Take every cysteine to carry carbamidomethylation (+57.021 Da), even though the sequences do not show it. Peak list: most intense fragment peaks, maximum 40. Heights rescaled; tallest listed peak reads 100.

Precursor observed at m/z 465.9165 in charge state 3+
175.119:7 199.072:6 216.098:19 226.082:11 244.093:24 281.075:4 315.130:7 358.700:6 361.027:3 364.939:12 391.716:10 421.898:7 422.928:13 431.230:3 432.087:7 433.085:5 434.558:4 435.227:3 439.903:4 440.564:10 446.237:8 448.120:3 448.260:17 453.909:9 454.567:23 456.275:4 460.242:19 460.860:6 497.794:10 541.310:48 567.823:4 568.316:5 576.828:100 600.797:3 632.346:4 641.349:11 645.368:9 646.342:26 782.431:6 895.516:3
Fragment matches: y(1)+ +R (175.119), y(5)+ (645.368), y(6)+ +H (782.431), y(6)++ (391.716), y(7)+ +L (895.516), y(7)++ (448.260), y(8)++ +V (497.794), y(9)++ +S (541.310), y(10)++ +A (576.828), y(11)++ +E (641.349), b(2)+ +NE (244.093), b(3)+ +A (315.130), y(10)-H2O++ (567.823), y(10)-NH3++ (568.316), y(11)-H2O++ (632.346), b(2)-H2O+ (226.082), a(2)+ (216.098), precursor-NH3+++ (460.242)
Plausible peptides:
* NEASVLHNLKDR [99%]
Modifications: none
Molecular formula: C58H98N20O20
Bonds covered: 8 of 11
Protein match: Myosin-10 (MYH10, P35580)
Protein positions: 97-108
Species: Homo sapiens

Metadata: The material is from Homo sapiens. Peptides were fragmented with HCD.